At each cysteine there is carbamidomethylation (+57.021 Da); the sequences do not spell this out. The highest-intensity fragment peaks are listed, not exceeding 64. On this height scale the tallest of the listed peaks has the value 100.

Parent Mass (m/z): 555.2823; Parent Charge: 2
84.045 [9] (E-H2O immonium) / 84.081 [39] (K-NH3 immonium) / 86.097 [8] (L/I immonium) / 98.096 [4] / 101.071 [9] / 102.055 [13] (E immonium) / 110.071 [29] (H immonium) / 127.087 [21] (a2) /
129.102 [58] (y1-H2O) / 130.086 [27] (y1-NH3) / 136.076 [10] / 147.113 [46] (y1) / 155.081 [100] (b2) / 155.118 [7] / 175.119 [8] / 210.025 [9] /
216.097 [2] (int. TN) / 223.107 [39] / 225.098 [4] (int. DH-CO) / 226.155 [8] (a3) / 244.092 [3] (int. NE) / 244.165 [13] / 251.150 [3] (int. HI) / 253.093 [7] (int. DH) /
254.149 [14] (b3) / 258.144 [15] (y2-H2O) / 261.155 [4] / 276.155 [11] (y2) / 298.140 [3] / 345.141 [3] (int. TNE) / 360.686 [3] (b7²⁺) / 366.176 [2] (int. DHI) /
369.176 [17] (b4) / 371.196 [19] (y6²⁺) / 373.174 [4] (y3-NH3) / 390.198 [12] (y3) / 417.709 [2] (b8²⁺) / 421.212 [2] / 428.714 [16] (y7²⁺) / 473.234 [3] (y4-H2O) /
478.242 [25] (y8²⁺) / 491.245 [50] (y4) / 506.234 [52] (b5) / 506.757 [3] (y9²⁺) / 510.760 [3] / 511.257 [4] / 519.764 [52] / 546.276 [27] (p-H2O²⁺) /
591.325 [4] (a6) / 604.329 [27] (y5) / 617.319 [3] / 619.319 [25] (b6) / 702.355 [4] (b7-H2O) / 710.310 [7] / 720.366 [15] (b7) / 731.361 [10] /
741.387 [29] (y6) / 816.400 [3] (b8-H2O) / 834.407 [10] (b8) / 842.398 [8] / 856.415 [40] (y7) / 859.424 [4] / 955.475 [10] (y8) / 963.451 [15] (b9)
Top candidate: [Delta:H(2)C(2)]-AGVDHITNEK (0.85); alternatively anything else (0.15)
Precursor mass error: -1.1 ppm; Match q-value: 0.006

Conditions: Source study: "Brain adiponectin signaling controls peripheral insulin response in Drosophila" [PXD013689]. The sample was taken from Drosophila melanogaster. The sample: material: whole larvae lysate; extract: anti-Myc immunoprecipitation. The proteins had been digested by trypsin. Source instrument: Q Exactive.